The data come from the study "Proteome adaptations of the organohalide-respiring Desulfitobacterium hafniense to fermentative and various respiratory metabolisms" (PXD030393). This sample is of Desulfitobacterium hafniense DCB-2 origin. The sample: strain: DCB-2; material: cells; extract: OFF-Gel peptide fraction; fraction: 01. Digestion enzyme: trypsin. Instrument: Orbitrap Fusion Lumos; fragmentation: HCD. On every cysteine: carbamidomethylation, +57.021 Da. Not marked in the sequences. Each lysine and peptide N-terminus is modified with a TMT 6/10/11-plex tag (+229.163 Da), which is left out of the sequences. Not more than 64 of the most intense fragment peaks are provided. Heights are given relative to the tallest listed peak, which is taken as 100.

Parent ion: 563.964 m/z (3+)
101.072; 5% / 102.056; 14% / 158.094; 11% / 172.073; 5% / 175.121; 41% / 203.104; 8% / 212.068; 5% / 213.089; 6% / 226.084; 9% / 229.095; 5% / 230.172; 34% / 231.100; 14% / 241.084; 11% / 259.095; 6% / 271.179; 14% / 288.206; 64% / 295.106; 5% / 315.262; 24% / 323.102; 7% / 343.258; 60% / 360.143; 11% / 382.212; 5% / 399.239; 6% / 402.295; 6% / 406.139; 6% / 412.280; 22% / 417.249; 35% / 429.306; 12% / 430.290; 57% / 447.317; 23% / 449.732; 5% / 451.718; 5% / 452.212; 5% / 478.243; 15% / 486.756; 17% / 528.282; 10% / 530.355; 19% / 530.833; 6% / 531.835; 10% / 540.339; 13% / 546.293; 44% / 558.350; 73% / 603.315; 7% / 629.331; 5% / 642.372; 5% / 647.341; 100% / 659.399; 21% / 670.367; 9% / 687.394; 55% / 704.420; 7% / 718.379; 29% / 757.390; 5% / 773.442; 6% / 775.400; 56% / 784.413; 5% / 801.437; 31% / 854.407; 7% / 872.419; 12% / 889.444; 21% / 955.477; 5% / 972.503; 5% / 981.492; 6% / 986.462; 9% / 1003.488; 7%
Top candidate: ISQENNGATEEIR
P(correct): 99%
Competing matches: none
Modifications: only the fixed ones
Chemical formula: C66[13C]4H117N20[15N]O27
Source protein: Methyl-accepting chemotaxis sensory transducer (Dhaf_4543, B8FWP6)
Residues: 454-466
Species: Desulfitobacterium hafniense
Observed mass: 1688.870 Da
Peak identities:
- 101.07: immonium Q
- 102.06: immonium E
- 158.09: y1-NH3
- 172.07: internal NG
- 175.12: y1
- 203.10: internal TE-CO
- 213.09: internal TE-H2O
- 229.10: internal NN
- 230.17: intact tag
- 231.10: internal TE
- 241.08: internal EE-H2O
- 259.10: internal EE
- 271.18: y2-NH3
- 288.21: y2
- 315.26: a1
- 343.26: b1
- 360.14: internal TEE
- 399.24: y3-H2O
- 402.30: a2
- 412.28: b2-H2O
- 417.25: y3
- 430.29: b2
- 528.28: y4-H2O
- 530.36: a3
- 540.34: b3-H2O
- 546.29: y4
- 558.35: b3
- 629.33: y5-H2O
- 647.34: y5
- 659.40: a4
- 670.37: b4-NH3
- 687.39: b4
- 718.38: y6
- 757.39: y7-H2O
- 773.44: a5
- 775.40: y7
- 784.41: b5-NH3
- 801.44: b5
- 872.42: y8-NH3
- 889.44: y8
- 955.48: b7-NH3
- 972.50: b7
- 986.46: y9-NH3
- 1003.49: y9